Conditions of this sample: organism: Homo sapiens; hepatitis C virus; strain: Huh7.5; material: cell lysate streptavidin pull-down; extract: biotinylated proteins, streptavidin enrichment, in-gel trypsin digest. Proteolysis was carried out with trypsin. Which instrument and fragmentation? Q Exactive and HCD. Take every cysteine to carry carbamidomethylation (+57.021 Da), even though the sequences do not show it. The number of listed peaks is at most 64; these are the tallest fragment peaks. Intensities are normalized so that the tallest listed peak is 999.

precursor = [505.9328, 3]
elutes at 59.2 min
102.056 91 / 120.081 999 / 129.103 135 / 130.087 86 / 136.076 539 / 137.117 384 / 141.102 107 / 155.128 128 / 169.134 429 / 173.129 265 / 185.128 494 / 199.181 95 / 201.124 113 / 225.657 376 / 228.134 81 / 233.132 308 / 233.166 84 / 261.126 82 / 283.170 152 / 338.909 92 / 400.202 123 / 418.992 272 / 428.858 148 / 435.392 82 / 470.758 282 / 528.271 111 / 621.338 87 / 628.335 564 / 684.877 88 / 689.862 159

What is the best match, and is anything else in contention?
M(ox)LSLDFLDDVR(+10)R(+10) (firm, 99%)

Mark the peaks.
imm(F): 120.081
internal LS-28: 173.129
y1: 185.128
internal LS: 201.124
y3(2+): 225.657
a2: 233.132
b2: 261.126
y4(2+): 283.170
y7(2+): 470.758
y8(2+): 528.271
y10(2+): 628.335
y11(2+): 684.877

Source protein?
Signal peptidase complex catalytic subunit SEC11A (SEC11A, P67812, Homo sapiens), residues 1 to 12.

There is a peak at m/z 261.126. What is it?
m/z 261.126 is b2: the first 2 residues (ML), charge 1+.

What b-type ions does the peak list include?
b2.